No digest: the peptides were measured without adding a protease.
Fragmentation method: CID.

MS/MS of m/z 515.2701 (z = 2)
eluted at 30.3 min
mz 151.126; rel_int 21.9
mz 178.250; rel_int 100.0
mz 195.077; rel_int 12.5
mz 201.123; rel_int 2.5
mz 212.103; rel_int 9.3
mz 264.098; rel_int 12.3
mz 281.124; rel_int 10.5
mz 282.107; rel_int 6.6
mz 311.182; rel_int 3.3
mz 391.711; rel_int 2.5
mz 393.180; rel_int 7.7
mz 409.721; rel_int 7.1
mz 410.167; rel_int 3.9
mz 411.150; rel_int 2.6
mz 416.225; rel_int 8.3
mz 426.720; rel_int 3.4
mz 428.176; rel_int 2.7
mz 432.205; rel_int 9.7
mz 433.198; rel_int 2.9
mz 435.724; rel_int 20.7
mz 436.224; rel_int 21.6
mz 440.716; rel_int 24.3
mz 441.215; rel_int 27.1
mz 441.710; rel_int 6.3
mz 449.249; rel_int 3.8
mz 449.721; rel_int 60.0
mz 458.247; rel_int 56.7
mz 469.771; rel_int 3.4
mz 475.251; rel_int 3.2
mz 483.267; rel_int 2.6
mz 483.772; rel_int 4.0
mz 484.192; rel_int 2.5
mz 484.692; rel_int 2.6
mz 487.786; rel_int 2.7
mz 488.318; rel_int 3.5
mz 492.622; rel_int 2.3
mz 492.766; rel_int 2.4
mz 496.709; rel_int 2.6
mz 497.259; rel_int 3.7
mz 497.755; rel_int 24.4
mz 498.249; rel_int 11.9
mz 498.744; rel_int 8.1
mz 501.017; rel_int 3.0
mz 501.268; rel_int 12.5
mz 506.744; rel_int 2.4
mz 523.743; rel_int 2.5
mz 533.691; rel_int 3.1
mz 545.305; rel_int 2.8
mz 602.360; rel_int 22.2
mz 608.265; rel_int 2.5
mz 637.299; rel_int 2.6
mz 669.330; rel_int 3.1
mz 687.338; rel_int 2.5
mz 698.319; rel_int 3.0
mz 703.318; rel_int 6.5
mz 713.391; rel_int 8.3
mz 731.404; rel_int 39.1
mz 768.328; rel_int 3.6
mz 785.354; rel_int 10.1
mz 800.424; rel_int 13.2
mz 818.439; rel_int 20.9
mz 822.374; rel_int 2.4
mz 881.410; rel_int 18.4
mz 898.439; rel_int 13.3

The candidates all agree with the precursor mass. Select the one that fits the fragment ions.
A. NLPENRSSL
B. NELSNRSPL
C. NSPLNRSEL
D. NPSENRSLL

Select D (NPSENRSLL).

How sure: 99%
Fragment assignments:
| m/z | ion |
|---|---|
| 195.077 | b2-NH3 |
| 201.123 | internal-SL |
| 212.103 | b2 |
| 281.124 | b3-H2O |
| 282.107 | b3-NH3 |
| 393.180 | b7 2+ |
| 409.721 | y7 2+ |
| 410.167 | b4-H2O |
| 411.150 | b4-NH3 |
| 428.176 | b4 |
| 440.716 | b8-H2O 2+ |
| 441.215 | b8-H2O 2+ M+1 |
| 449.721 | b8 2+ |
| 458.247 | y8 2+ |
| 488.318 | y4 |
| 602.360 | y5 |
| 698.319 | b6 |
| 713.391 | y6-H2O |
| 731.404 | y6 |
| 768.328 | b7-NH3 |
| 785.354 | b7 |
| 800.424 | y7-H2O |
| 818.439 | y7 |
| 881.410 | b8-NH3 |
| 898.439 | b8 |